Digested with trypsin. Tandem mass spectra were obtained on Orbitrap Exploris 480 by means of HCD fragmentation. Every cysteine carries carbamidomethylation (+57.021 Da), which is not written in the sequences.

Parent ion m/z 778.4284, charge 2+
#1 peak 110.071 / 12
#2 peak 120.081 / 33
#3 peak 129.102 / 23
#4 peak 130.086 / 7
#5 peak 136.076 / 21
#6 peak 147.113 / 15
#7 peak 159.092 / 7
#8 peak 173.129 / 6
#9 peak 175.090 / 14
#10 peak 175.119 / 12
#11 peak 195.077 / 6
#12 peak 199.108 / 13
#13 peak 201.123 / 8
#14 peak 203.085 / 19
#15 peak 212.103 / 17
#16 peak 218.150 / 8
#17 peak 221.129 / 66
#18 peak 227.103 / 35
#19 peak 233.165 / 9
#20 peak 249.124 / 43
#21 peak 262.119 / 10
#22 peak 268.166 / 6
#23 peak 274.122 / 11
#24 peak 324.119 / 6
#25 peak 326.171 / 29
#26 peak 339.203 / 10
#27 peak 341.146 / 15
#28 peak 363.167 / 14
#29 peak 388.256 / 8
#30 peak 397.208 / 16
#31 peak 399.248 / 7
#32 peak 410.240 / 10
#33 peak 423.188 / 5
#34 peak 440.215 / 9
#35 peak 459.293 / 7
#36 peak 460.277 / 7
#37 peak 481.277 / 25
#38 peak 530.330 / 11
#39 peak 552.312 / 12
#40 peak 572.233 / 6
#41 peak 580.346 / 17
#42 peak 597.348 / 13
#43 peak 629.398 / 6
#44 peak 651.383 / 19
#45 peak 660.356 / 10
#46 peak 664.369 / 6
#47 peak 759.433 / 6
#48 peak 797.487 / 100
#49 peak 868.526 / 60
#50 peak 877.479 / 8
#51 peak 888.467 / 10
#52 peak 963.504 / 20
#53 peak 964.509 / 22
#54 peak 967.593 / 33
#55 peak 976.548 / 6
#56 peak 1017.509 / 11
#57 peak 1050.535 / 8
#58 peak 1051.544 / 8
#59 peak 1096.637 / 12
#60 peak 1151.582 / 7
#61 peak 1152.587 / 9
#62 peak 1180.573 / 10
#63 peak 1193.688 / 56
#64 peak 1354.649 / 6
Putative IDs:
1. TFNPEVAPAVAAAVAK [very high]
Modified residues: none; Calculated monoisotopic mass: 1554.8406 Da; Mass error: +1.1 ppm; Backbone bonds with an ion: 12 of 15; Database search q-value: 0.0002; Observed mass: 1554.842 Da; Specificity: one end was not made by the enzyme; Order taken from the database: T1-F2, P8-A9, A13-V14
Annotated peaks: [(147.113, "y1"), (218.150, "y2"), (388.256, "y4"), (459.293, "y5"), (530.330, "y6"), (629.398, "y7"), (797.487, "y9"), (399.248, "y9 2+"), (868.526, "y10"), (967.593, "y11"), (1096.637, "y12"), (1193.688, "y13"), (597.348, "y13 2+"), (249.124, "b2"), (363.167, "b3"), (129.102, "y1-H2O"), (130.086, "y1-NH3"), (201.123, "y2-NH3"), (572.233, "b5-NH3"), (1151.582, "b12-NH3"), (221.129, "a2"), (199.108, "internal-PE-CO"), (212.103, "internal-NP"), (227.103, "internal-PE"), (262.119, "internal-FN"), (268.166, "internal-VAP"), (326.171, "internal-PEV"), (339.203, "internal-VAPA"), (341.146, "internal-NPE"), (397.208, "internal-PEVA"), (410.240, "internal-PAVAA"), (440.215, "internal-NPEV"), (481.277, "internal-PAVAAA"), (120.081, "immonium F"), (1152.587, "b12-NH3 iso1")]